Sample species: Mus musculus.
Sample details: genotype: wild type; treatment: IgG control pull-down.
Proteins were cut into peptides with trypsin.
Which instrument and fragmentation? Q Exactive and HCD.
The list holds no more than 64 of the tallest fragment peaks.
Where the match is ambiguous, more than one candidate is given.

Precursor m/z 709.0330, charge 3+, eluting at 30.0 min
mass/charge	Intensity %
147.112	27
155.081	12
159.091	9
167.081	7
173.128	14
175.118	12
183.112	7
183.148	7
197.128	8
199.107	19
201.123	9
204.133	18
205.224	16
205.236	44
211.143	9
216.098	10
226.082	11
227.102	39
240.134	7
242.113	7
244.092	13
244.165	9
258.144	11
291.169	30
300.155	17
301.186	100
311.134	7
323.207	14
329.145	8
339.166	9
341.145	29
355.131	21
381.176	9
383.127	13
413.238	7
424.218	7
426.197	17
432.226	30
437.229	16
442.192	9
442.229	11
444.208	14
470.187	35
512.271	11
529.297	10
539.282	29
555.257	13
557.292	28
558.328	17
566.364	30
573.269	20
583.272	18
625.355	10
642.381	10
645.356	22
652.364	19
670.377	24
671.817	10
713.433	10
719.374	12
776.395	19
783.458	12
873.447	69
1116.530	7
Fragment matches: {"147.11": "y1", "204.13": "y2", "301.19": "y3", "432.23": "y4", "719.37": "y7", "776.40": "y8", "873.45": "y9", "437.23": "y9^2+", "1116.53": "y11", "671.82": "y13^2+", "258.14": "b3", "444.21": "b5", "557.29": "b6", "670.38": "b7", "783.46": "b8", "240.13": "b3-H2O", "426.20": "b5-H2O", "539.28": "b6-H2O", "652.36": "b7-H2O", "529.30": "a6", "642.38": "a7", "155.08": "int. PG", "173.13": "int. SI-CO", "183.11": "int. SI-H2O", "183.15": "int. LP-CO", "199.11": "int. PE-CO", "201.12": "int. SI", "211.14": "int. LP", "216.10": "int. EN-CO", "226.08": "int. EN-H2O", "227.10": "int. PE", "242.11": "int. PGS", "244.09": "int. EN", "300.16": "int. LGE", "329.15": "int. PGSS", "341.15": "int. PEN", "413.24": "int. LGEL", "442.23": "int. PGSSI", "470.19": "int. PENE", "573.27": "int. PGSSIM"}
Best match: SGLGELILPENEPGSSIMPGK
Probability: 99%
Not ruled out: none found
Chemical formula: C92H153N23O32S
Theoretical neutral mass: 2124.0773 Da
Intensity explained: 69%
Bond coverage: 13 of 20
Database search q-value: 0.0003
Protein match: Fumarate hydratase, mitochondrial (Fh, P97807)
Position in protein: 348-368
Precursor neutral mass: 2124.077 Da
Stretches of unproven order: S1-L3, G4-E5, P9-E10, N11-E12, S15-I17